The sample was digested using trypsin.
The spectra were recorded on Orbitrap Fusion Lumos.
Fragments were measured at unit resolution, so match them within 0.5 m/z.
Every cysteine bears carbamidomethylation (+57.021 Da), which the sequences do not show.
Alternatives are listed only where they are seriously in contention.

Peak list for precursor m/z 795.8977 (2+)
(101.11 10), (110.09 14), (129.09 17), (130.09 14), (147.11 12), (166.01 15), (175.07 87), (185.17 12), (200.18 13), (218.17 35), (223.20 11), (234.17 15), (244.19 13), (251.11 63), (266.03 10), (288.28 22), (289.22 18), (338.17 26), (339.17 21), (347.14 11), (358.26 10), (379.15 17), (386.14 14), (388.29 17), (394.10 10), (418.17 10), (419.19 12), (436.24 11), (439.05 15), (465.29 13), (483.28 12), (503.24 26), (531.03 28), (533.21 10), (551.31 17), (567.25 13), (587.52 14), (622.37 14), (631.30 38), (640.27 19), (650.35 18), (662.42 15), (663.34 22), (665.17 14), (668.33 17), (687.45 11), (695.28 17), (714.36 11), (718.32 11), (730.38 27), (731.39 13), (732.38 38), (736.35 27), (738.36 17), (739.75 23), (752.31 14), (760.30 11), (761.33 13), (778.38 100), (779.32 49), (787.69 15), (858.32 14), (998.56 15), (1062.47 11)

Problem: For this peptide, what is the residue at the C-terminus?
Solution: Lysine, i.e. K.

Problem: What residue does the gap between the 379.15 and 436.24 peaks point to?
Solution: The gap equals 57.09 and corresponds to glycine (G), which has a residue mass of 57.02.

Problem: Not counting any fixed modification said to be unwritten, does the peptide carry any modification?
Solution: No, there is none to report.

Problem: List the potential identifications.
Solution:
* LHQGASHEEALAEAK, probability 0.99

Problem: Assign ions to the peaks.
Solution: 110.09 imm(H), 129.09 y1-H2O+, 147.11 y1+, 200.18 y2-H2O+, 218.17 y2+, 223.20 a2+, 251.11 b2+, 347.14 y3+, 379.15 b3+, 418.17 y4+ or b4-H2O+, 419.19 b4-NH3+, 436.24 b4+, 714.36 b7-NH3+ or y7-NH3+

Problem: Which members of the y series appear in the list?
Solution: y1, y2 and y3.

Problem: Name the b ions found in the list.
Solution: b2, b3 and b4.

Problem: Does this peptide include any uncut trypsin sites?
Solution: Missed cleavages: none.